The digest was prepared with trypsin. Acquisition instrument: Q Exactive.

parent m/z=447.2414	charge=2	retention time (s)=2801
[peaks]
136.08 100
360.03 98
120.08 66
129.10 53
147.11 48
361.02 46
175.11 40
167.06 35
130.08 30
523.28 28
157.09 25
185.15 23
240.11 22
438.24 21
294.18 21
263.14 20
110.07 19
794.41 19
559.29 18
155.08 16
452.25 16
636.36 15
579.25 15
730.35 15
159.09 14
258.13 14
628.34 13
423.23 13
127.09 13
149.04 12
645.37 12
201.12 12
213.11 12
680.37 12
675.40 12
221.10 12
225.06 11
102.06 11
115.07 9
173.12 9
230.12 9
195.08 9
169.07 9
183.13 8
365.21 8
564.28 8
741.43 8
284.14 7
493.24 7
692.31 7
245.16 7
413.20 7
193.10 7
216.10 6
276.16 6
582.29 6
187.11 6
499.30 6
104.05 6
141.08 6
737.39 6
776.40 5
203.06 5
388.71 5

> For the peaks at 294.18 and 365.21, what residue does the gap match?
The peaks are 71.03 apart, matching alanine (A) with residue mass 71.04.

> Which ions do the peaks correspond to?
102.06  E immonium
120.08  F immonium
230.12  a2+
294.18  y2+
365.21  y3+
438.24  precursor-H2O++
452.25  y4+
523.28  y5+
582.29  b6-H2O+
636.36  y6+
730.35  b7-NH3+

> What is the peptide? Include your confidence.
QEIASAFK
Chance of being right: 98%
Other possibilities: none

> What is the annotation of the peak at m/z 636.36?
Peak m/z 636.36 -> y6+: the last 6 residues (IASAFK), charge 1+.

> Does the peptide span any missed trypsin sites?
Missed cleavages: none.

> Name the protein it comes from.
Annexin A5 (ANXA5, P17153), residues 51 to 58.

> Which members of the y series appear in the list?
y2, y3, y4, y5 and y6.